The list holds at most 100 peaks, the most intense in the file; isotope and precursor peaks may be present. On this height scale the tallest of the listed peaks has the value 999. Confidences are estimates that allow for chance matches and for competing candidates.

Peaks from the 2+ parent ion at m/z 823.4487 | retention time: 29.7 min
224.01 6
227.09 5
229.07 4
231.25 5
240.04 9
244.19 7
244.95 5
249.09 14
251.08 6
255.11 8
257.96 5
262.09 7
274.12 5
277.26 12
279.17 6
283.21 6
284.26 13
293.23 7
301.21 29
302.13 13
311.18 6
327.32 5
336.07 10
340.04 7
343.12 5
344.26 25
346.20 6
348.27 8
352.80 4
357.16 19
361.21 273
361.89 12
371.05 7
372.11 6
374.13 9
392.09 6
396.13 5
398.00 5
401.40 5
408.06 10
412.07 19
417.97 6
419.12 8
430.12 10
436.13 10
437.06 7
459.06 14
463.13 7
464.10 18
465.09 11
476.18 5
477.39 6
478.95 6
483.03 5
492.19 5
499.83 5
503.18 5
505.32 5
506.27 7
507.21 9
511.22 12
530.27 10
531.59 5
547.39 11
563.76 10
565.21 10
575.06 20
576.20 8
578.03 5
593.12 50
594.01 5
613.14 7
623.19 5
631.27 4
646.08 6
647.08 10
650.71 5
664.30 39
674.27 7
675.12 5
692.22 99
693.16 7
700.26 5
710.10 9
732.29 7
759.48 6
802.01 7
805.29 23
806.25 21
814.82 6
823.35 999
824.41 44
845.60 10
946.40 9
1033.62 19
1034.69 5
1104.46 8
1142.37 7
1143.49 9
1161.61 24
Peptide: KIDQGASTITQQLSR
Assignment confidence: very likely
Chemical formula: C68H120N22O25
Calculated mass: 1644.8795 Da
Source protein: Penicillin-binding protein 4 (pbpD, P40750)
Residues: 123-137
Organism: Bacillus subtilis
Stretches of unproven order: K1-Q4, G5-A6, S7-T8, T10-L13, S14-R15
Fragment assignments: y2-H2O at 244.19, y2 at 262.09, b3-NH3 at 340.04, y6 at 732.29, y7 at 845.60, y9 at 1033.62, y9 M+1 at 1034.69, y11 at 1161.61

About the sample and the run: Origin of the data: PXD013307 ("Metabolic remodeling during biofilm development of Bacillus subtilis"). The biological material was derived from Bacillus subtilis subsp. subtilis NCIB 3610 = ATCC 6051 = DSM 10. Experimental condition: strain: NCIB 3610; material: pellicle biofilm cells; time: 32 h. Digested with trypsin. Frag. method: HCD. The fragment scans are low resolution (about ±0.5 m/z).